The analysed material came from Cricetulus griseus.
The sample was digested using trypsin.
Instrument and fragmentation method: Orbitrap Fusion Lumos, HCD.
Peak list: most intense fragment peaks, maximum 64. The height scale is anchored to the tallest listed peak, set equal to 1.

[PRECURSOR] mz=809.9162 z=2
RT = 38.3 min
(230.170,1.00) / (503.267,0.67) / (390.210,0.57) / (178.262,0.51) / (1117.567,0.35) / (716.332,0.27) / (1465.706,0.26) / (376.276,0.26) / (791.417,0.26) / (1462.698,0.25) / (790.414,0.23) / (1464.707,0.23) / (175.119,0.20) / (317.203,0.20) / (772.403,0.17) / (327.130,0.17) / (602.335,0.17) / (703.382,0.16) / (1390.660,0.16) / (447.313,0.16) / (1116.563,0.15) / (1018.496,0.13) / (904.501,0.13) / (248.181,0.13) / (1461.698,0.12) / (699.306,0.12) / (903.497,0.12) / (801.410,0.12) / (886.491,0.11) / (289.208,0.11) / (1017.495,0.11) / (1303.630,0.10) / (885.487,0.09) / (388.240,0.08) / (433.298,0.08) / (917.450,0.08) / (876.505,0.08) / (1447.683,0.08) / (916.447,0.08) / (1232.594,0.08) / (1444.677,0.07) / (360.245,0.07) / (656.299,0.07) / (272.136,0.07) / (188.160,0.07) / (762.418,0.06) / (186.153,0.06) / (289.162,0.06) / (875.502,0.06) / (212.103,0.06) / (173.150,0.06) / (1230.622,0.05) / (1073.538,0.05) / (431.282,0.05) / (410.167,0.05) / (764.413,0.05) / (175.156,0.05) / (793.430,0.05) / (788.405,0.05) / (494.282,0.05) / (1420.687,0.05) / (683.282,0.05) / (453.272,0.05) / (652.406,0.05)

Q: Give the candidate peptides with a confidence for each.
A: [+229.1629]-SADVTSLPGGDTNR
P(correct): 0.99
Other contenders: n/a

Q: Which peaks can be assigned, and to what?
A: 175.119 = y1, 289.162 = y2, 390.210 = y3, 716.332 = y7, 916.447 = y9, 1017.495 = y10, 1116.563 = y11, 317.203 = b1, 388.240 = b2, 503.267 = b3, 602.335 = b4, 703.382 = b5, 790.414 = b6, 903.497 = b7, 272.136 = y2-NH3, 699.306 = y7-NH3, 772.403 = b6-H2O, 885.487 = b7-H2O, 289.208 = a1, 360.245 = a2, 762.418 = a6, 875.502 = a7, 212.103 = internal-PGG, 327.130 = internal-PGGD, 230.170 = tag ion, 904.501 = b7+i, 917.450 = y9+i, 1018.496 = y10+i

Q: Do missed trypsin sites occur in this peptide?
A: There are none.